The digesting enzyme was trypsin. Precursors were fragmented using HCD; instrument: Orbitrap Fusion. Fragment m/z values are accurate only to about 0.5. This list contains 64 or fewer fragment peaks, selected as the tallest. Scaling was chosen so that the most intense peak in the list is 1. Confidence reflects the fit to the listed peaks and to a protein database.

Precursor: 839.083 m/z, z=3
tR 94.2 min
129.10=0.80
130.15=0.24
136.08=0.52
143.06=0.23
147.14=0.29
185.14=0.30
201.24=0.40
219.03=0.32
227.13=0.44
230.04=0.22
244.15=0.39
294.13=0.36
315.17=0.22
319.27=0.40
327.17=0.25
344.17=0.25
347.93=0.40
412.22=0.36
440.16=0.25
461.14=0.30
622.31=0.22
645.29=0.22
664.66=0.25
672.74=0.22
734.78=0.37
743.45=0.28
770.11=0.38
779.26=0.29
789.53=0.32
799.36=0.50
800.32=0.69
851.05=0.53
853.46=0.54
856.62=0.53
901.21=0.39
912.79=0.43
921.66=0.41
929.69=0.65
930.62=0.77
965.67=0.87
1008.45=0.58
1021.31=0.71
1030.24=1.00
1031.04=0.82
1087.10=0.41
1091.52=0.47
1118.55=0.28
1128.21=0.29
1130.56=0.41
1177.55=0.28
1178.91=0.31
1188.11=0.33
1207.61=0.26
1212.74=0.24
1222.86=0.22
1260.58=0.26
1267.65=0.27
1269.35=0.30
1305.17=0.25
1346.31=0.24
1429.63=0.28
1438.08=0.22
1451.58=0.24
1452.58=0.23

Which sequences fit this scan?
AANSLEAFIFETQDKLDQAEFK
Posterior probability: 0.99

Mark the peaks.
[(147.14, "y1+"), (294.13, "y2+"), (622.31, "y5+"), (1451.58, "y12+"), (800.32, "y13++"), (856.62, "y14++"), (965.67, "y16++"), (1030.24, "y17++"), (1130.56, "y19++"), (1222.86, "y21++"), (143.06, "b2+"), (344.17, "b4+"), (327.17, "b4-NH3+"), (440.16, "b5-NH3+"), (129.10, "y1-H2O+ or b3++"), (1452.58, "y12+ 13C")]

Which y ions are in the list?
y1, y2, y5, y12, y13, y14, y16, y17, y19 and y21.

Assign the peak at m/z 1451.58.
The signal at m/z 1451.58 corresponds to y12+, namely the last 12 residues (ETQDKLDQAEFK), charge 1+.

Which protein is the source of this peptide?
Hypoxia up-regulated protein 1 (hyou1.S, A0A8J0U6D9), residues 786 to 807 (other genes whose proteins hold it: 1).

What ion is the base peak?
At m/z 1030.24: y17++, corresponding to the last 17 residues (EAFIFETQDKLDQAEFK), charge 2+.